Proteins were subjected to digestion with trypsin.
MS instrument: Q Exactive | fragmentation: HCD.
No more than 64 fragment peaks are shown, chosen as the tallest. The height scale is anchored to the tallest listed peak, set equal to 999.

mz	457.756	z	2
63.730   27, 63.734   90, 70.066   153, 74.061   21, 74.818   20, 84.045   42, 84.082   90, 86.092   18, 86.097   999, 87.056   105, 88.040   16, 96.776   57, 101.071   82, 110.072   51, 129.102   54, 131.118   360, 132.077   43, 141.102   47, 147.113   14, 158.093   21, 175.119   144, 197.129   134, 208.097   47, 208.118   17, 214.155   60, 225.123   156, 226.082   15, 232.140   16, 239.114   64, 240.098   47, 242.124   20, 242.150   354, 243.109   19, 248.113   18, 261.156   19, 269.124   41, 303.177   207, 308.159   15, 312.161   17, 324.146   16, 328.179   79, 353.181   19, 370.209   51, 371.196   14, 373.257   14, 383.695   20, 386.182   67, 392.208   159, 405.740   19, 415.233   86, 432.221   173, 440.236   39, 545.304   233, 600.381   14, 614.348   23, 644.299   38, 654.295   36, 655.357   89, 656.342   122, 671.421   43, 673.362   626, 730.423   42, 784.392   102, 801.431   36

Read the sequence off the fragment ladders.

The precursor appears at m/z 457.756 with charge 2+; its neutral mass is 913.497 Da.

We read the y series from the C-terminus, starting from water plus a proton (19.018):
y1 175.119: +156.101 = R
y2 303.177: +128.058 = Q
y3 432.221: +129.044 = E
y4 545.304: +113.083 = L/I
y5 673.362: +128.058 = Q
Beyond the last y ion, up to the whole peptide (MH+): 241.14 = a gap that could be L/I + Q

Start at 1.007 (a proton) and follow the b series from the N-terminus:
b2 242.150: +241.143 = a gap that could be L/I + Q
b3 370.209: +128.059 = Q

Reading, N- to C-terminus: [241.143]QLEQR (unresolved stretches are given as masses). L = Leu or Ile.

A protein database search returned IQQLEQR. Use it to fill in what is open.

Gap 241.143 -> IQ (241.143)
Its calculated mass is 913.498 Da, and the precursor gives 913.497.

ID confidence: high
Fragment matches:
86.10,imm L/I
673.36,y5
242.15,b2
545.30,y4
303.18,y2
432.22,y3
392.21,y6-H2O^2+
225.12,b2-NH3
175.12,y1
656.34,y5-NH3
784.39,y6-NH3
655.36,y5-H2O
101.07,imm Q
328.18,y5-H2O^2+
214.16,a2
370.21,b3
84.05,imm E-H2O
158.09,y1-NH3
353.18,b3-NH3